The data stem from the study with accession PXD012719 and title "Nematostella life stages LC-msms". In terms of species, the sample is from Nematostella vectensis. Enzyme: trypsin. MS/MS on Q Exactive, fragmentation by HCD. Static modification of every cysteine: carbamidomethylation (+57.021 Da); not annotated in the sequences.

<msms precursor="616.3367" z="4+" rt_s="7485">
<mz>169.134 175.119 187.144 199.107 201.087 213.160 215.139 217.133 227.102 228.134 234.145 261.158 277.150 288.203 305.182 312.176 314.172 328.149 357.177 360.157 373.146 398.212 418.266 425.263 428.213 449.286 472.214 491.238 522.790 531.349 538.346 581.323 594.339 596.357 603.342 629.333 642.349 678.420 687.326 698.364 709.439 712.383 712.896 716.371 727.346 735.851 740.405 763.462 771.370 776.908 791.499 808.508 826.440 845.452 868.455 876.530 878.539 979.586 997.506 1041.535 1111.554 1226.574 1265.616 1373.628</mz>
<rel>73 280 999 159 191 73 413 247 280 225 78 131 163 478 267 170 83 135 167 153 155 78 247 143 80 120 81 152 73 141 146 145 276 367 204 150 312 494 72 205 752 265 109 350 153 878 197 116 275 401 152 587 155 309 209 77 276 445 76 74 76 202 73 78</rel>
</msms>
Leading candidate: HVVLFLVLAPFDNEQSDLLHR [confident]
Molecular formula: C114H176N30O31 | Monoisotopic mass: 2461.3118 Da | Precursor error: +2.4 ppm | Share of listed intensity explained: 32% | Cleavages seen: 15 of 20 | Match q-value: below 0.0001 | Measured neutral mass: 2461.318 Da | Order taken from the database: H1-L4, E14-Q15, S16-D17
Ion assignments: y1 175.119, y2 312.176, y3 425.263, y4 538.346, y6 740.405, y8 997.506, y9 1111.554, y10 1226.574, y11^2 687.326, y12^2 735.851, y13^2 771.370, b4 449.286, b5 596.357, b6 709.439, b7 808.508, y12-NH3^2 727.346, internal PFD 360.157